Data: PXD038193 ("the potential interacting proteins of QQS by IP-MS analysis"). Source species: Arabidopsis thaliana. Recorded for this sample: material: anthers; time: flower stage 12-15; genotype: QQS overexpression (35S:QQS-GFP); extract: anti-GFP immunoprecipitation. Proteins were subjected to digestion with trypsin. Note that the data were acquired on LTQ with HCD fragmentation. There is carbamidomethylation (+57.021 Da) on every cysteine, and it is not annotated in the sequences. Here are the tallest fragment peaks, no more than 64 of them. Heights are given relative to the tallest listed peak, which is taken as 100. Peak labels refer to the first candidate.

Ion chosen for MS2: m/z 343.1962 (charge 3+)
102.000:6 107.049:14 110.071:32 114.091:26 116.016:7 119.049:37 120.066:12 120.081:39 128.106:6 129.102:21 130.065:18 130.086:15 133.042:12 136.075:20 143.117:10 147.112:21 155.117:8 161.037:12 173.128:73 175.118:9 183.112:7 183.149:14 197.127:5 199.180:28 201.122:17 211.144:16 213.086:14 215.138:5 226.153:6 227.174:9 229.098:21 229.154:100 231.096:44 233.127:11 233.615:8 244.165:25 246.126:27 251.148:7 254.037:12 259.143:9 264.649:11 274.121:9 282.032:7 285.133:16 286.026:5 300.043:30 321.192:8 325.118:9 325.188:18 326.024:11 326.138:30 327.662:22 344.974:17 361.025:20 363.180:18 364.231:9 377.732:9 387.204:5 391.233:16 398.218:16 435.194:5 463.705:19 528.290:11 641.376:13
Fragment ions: 120.08 is imm(F), 110.07 is imm(H), 246.13 is a2, 244.17 is y2, 129.10 is y1-H2O, 147.11 is y1, 391.23 is y3, 398.22 is internal-LHF, 130.09 is y1-NH3, 641.38 is y5, 133.04 is a1, 528.29 is y4, 264.65 is y4 2+, 274.12 is b2, 377.73 is y6 2+, 364.23 is internal-ILH, 321.19 is y5 2+, 226.15 is y2-H2O, 387.20 is b3
Possible peptides:
1. CIILHFPK - confident
Modifications: only the fixed ones
Molecular formula: C49H78N12O10S
Monoisotopic mass: 1026.5685 Da
Intensity explained: 27%
Bonds covered: 6 of 7
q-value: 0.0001
Residues the ladder does not order: C1-I2